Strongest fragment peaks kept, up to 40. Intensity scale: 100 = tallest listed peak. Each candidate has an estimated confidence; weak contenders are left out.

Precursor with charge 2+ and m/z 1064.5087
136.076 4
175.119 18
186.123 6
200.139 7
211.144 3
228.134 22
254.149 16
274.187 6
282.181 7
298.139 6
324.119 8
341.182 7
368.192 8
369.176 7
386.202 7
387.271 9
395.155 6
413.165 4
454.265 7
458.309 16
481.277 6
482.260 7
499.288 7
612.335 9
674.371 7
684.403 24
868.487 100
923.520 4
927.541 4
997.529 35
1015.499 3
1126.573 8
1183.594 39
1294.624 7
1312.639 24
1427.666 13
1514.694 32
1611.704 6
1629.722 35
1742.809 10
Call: GTLNLDSDEGEEPSPEALVR - 99%
Mods: none
Formula: C88H142N24O37
Calculated monoisotopic mass: 2126.9968 Da
Intensity explained: 87%
Precursor neutral mass: 2127.003 Da
Residues the ladder does not order: G1-N4, P13-S14, P15-E16
Marked peaks: y1+ at 175.119, y2+ at 274.187, y3+ at 387.271, y4+ at 458.309, y6+ at 684.403, y8+ at 868.487, y9+ at 997.529, y10+ at 1126.573, y11+ at 1183.594, y12+ at 1312.639, y13+ at 1427.666, y14+ at 1514.694, y15+ at 1629.722, y16+ at 1742.809, b4+ at 386.202, b5+ at 499.288, y12-H2O+ at 1294.624, y15-H2O+ at 1611.704, b3-H2O+ at 254.149, b4-H2O+ at 368.192, b4-NH3+ at 369.176, b5-H2O+ at 481.277, b5-NH3+ at 482.260, internal LN-CO at 200.139, internal LN at 228.134, internal PEA at 298.139, internal GEEP at 413.165

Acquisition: Source species: Homo sapiens. Experimental condition: material: T lymphocyte nuclei; extract: TiO2 phosphopeptide enrichment; silac mix: resting vs IL-2 stimulated 5 min. Note that fragmentation was by HCD.